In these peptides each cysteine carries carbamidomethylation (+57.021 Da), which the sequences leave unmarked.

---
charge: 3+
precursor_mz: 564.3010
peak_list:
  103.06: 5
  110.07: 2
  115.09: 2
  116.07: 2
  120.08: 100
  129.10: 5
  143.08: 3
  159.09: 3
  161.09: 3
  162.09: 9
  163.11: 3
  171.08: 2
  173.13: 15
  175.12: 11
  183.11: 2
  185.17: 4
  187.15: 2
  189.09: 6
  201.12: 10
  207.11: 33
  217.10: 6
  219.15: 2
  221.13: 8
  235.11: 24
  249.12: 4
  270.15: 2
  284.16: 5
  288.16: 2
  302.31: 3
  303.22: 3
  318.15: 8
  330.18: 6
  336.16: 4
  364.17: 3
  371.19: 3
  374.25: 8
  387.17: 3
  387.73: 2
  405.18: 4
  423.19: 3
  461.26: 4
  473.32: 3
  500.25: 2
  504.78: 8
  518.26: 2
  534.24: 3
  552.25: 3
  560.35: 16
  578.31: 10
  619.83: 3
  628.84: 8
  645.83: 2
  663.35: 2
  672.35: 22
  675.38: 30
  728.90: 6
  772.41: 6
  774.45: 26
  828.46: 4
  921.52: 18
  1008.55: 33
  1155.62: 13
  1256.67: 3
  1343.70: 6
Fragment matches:
120.08	imm. F
1008.55	y9
207.11	a2
675.38	y6
774.45	y7
235.11	b2
672.35	y12^2+
921.52	y8
560.35	y5
173.13	SI-CO internal
1155.62	y10
175.12	y1
201.12	SI internal
578.31	y10^2+
628.84	y11^2+
221.13	TF-CO internal
318.15	STF-H2O internal
504.78	y9^2+
374.25	y3
728.90	y13^2+
217.10	b2-H2O
330.18	b3-H2O
189.09	ST internal
772.41	y14^2+
1343.70	y12
249.12	TF internal
461.26	y8^2+
336.16	STF internal
619.83	y11-H2O^2+
1256.67	y11
161.09	ST-CO internal
473.32	y4
423.19	STFS internal
303.22	y2
663.35	y12-H2O^2+
183.11	SI-H2O internal
288.16	SIS internal
171.08	ST-H2O internal
518.26	b5-H2O
387.73	y7^2+
270.15	SIS-H2O internal
Best match: FSISTFSFVDSVAKR
Confidence in the match: secure, 99%
Modifications: none
Molecular formula: C78H119N19O23
Theoretical neutral mass: 1689.8726 Da
Mass error: +5.1 ppm
Share of listed intensity explained: 86%
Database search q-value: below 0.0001
From protein: Zona pellucida sperm-binding protein 4 (ZP4, Q9BH11)

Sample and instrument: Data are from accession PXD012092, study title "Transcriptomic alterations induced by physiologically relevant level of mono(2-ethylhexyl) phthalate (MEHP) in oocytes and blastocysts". This sample is of Bos taurus origin. Conditions of this sample: material: in vitro matured oocytes (pool of 200). Proteins were subjected to digestion with trypsin. Instrument for these spectra: Q Exactive.